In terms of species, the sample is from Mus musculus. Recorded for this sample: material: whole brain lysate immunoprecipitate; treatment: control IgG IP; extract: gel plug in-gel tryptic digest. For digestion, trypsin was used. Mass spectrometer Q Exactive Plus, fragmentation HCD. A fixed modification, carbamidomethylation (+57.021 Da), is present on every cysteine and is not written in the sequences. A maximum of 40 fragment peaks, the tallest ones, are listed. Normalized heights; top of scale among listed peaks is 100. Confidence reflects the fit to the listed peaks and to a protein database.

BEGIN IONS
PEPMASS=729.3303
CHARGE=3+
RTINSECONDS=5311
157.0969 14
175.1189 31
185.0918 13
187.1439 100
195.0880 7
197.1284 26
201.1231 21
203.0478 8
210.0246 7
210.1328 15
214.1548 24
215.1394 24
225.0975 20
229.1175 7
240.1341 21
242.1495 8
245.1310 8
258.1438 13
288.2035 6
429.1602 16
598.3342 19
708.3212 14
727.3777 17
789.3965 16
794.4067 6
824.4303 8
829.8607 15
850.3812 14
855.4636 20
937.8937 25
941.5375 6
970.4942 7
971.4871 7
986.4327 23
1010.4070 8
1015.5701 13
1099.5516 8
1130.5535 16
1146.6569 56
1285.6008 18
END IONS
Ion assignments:
187.1439	a2
175.1189	y1
197.1284	b2-H2O
937.8937	y15^2
215.1394	b2
986.4327	y16^2
240.1341	int(KE-H2O)
855.4636	y6
598.3342	y4
1285.6008	y10
727.3777	y5
429.1602	int(PSED)
829.8607	y13^2
157.0969	int(PS-CO)
258.1438	int(KE)
185.0918	int(PS)
1099.5516	y8
970.4942	y7
288.2035	y2
Candidate: TLPSEDEEGEEDKEFYLR (99%)
Explained intensity: 59% | Protein match: Nesprin-1 (Syne1, Q6ZWR6) | Location: 8305-8322 | Precursor neutral mass: 2184.969 Da